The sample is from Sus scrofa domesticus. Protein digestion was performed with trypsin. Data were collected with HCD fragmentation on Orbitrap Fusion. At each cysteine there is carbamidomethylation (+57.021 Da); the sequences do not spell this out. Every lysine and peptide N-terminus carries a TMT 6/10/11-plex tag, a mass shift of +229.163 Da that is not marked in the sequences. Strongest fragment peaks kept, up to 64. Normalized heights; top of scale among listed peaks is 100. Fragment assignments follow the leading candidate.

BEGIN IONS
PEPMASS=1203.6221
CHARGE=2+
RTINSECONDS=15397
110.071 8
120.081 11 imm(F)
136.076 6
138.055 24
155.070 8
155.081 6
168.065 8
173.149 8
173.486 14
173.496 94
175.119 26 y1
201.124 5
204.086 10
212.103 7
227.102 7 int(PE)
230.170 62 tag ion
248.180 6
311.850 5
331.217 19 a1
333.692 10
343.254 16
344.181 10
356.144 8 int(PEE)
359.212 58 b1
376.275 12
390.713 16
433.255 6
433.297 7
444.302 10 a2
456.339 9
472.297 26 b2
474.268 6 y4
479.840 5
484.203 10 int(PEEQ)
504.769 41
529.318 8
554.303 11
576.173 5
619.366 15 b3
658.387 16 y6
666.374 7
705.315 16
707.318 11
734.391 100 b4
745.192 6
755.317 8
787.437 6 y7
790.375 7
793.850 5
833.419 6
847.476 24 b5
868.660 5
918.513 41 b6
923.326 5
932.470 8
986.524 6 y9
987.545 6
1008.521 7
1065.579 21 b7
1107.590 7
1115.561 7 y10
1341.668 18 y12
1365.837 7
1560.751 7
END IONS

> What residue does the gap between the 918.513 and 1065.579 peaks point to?
Gap 147.066: phenylalanine (F), residue mass 147.068.

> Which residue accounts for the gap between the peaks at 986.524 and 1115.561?
It works out to 129.037, which fits glutamate (E) (residue mass 129.043).

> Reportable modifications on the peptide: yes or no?
No modification to report.

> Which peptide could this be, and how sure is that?
EIFDIAFPEEQAEALAVER, 99%

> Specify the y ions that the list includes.
y1, y4, y6, y7, y9, y10 and y12.

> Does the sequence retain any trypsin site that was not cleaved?
There are none.